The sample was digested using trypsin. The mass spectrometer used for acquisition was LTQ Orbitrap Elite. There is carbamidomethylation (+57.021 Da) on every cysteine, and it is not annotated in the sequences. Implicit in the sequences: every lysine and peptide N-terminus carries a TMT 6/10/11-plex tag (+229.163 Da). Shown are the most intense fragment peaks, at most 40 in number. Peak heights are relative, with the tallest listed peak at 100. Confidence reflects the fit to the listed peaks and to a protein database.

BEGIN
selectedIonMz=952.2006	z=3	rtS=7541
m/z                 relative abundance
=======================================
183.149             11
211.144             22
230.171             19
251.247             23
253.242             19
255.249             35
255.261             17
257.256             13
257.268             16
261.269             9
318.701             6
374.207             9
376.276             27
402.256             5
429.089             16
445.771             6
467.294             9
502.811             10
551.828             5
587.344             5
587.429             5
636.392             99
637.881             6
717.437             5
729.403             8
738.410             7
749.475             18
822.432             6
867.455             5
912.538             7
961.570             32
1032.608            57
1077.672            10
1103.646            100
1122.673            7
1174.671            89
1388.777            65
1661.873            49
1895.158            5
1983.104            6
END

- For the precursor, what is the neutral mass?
  2853.580 Da, found by subtracting 1.00728 from the m/z and multiplying the difference by 3.

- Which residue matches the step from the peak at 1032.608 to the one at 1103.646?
  A gap of 71.038 fits alanine (A), residue mass 71.037.

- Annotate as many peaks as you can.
  376.276 y1 +K
636.392 y3 +PY
318.701 y3(2+)
749.475 y4 +L
912.538 y5 +Y
1122.673 y7 +PL
587.429 b1 +K
402.256 b3(2+) +SE
445.771 b4(2+) +S
961.570 b5 +A
1032.608 b6 +A
1103.646 b7 +A
1388.777 b10 +AVD
738.410 b11(2+) +S
1661.873 b13 +AD
729.403 b11-H2O(2+)
822.432 b13-H2O(2+)
183.149 internal PL-CO
211.144 internal PL
374.207 internal PLY
230.171 intact tag

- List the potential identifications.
  KSESAAAAVDSADAPLYLPYK
Certainty: 0.99
Other possibilities: none

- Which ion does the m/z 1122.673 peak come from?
  The ion y7 gives the peak at m/z 1122.673; it corresponds to the last 7 residues (PLYLPYK), charge 1+.

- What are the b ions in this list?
  b1, b3, b4, b5, b6, b7, b10, b11 and b13.

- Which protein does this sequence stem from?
  Ribosome binding protein 1a (A0A3Q2ECP7), residues 327 to 347; the same sequence is also encoded elsewhere (other genes: 1).

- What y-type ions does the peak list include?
  y1, y3, y4, y5 and y7.